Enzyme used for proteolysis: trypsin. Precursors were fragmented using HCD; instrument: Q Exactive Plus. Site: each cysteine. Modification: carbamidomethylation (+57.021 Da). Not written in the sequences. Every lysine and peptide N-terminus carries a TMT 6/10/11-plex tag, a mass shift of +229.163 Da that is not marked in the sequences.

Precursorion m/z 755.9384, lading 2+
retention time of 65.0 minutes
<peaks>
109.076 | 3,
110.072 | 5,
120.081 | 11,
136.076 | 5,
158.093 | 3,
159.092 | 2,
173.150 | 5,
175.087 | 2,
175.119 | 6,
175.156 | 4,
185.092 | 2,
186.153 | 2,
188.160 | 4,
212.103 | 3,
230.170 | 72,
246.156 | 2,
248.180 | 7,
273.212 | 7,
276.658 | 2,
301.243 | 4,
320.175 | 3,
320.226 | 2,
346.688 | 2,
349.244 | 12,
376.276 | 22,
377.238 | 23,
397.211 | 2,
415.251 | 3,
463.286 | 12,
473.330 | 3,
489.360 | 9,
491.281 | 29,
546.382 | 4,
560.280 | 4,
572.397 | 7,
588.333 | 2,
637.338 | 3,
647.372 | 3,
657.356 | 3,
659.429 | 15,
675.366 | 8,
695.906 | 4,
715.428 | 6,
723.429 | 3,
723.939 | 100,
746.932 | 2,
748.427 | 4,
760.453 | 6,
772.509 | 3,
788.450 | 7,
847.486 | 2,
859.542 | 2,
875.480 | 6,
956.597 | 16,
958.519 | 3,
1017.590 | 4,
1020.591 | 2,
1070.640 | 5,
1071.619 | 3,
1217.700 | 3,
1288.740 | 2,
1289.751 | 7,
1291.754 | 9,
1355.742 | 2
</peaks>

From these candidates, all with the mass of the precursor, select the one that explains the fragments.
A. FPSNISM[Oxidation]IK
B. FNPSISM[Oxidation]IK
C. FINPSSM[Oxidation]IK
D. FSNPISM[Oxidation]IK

Select B (FNPSISM[Oxidation]IK). Count the b and y ions that match: 7 for A, 10 for B, 6 for C and 7 for D.

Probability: 99%
Peak assignments: immonium F at 120.08; whole tag at 230.17; a1 at 349.24; y1 at 376.28; b1 at 377.24; a2 at 463.29; y2 at 489.36; b2 at 491.28; y3-CH4SO at 572.40; b3 at 588.33; a4 at 647.37; b4-H2O at 657.36; y4-CH4SO at 659.43; b4 at 675.37; y4 at 723.43; p-CH4SO^2+ at 723.94; p-H2O^2+ at 746.93; a5 at 760.45; y5-CH4SO at 772.51; b5 at 788.45; a6 at 847.49; y6-CH4SO at 859.54; b6 at 875.48; y7-CH4SO at 956.60; b7-CH4SO at 958.52; y7 at 1020.59; y8-CH4SO at 1070.64